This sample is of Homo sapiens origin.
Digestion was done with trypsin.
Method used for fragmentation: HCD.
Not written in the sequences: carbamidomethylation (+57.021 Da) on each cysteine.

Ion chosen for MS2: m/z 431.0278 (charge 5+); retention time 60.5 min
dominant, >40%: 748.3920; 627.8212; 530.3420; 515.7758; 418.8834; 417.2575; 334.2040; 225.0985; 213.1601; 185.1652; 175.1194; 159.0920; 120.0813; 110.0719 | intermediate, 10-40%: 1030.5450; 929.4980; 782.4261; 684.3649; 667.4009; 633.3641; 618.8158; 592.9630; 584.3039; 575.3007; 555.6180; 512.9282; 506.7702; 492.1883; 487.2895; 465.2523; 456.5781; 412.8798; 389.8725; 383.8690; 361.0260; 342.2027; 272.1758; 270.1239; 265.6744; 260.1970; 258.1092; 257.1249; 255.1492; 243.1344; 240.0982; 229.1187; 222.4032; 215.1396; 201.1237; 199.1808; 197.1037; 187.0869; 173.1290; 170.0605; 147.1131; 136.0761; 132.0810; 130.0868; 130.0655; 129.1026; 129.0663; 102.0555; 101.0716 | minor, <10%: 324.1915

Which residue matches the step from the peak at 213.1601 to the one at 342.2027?
Gap 129.0426: glutamate (E), residue mass 129.0426.

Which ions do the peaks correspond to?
[(175.1194, "y1 +R"), (417.2575, "y3 +NK"), (530.3420, "y4 +I"), (265.6744, "y4++"), (667.4009, "y5 +H"), (334.2040, "y5++"), (782.4261, "y6 +D"), (929.4980, "y7 +F"), (465.2523, "y7++"), (1030.5450, "y8 +T"), (515.7758, "y8++"), (584.3039, "y9++ +H"), (389.8725, "y9+++"), (627.8212, "y10++ +S"), (418.8834, "y10+++"), (684.3649, "y11++ +I"), (456.5781, "y11+++"), (213.1601, "b2 +VL"), (342.2027, "b3 +E"), (506.7702, "y8-H2O++"), (575.3007, "y9-H2O++"), (618.8158, "y10-H2O++"), (324.1915, "b3-H2O"), (185.1652, "a2"), (173.1290, "internal IS-CO"), (197.1037, "internal SH-CO"), (201.1237, "internal IS"), (215.1396, "internal LE-CO"), (225.0985, "internal SH"), (240.0982, "internal EQ-H2O"), (243.1344, "internal LE"), (257.1249, "internal QQ"), (258.1092, "internal EQ"), (101.0716, "imm Q"), (102.0555, "imm E"), (110.0719, "imm H"), (120.0813, "imm F"), (159.0920, "imm W")]

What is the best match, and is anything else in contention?
VLEQQWISHTFDHINKR (99%)

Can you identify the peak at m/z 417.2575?
m/z 417.2575 = y3; the last 3 residues (NKR), charge 1+.

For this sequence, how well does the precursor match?
The calculated m/z equals 431.0277; accordingly, the error equals +0.2 ppm.

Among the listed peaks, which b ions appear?
b2 and b3.